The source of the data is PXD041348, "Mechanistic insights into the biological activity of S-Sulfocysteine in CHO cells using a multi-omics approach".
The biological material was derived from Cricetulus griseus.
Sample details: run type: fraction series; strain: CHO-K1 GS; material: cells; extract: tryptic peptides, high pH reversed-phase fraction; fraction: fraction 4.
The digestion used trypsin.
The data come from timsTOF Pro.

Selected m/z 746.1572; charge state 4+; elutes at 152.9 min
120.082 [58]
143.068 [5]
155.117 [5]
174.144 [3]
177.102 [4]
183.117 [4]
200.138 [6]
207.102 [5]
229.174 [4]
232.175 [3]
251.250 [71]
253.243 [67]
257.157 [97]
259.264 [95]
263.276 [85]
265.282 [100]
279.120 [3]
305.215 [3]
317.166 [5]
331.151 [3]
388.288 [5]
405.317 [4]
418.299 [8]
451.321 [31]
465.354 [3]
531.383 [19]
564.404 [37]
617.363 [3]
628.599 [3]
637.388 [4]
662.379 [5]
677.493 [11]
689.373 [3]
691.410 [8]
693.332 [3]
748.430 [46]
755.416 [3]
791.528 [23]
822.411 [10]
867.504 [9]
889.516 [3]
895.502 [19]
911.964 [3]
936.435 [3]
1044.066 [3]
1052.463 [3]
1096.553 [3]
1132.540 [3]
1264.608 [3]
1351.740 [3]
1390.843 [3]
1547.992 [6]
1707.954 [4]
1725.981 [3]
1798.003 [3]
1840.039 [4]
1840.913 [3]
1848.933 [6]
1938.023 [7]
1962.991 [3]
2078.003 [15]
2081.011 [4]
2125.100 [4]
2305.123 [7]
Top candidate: [TMTpro]-LIC[Carbamidomethyl]GFMDDC[Carbamidomethyl]K[TMTpro]NDINLLK[TMTpro]
Confidence: very strong, 99%
Molecular formula: C112[13C]21H220N26[15N]6O37S3
Calculated mass: 2980.6006 Da
Observed mass: 2980.600 Da
Order not shown by the fragments: M6-K10
Ions assigned:
m/z 451.321: y1
m/z 564.404: y2
m/z 677.493: y3
m/z 791.528: y4
m/z 1044.066: y12 2+
m/z 418.299: b1
m/z 531.383: b2
m/z 691.410: b3
m/z 748.430: b4
m/z 895.502: b5
m/z 1848.933: b10
m/z 1962.991: b11
m/z 2078.003: b12
m/z 2305.123: b14
m/z 1547.992: y8-H2O
m/z 867.504: a5
m/z 662.379: internal K[TMTpro]ND
m/z 822.411: internal DC[Carbamidomethyl]K[TMTpro]N
m/z 120.082: immonium F
m/z 305.215: tag ion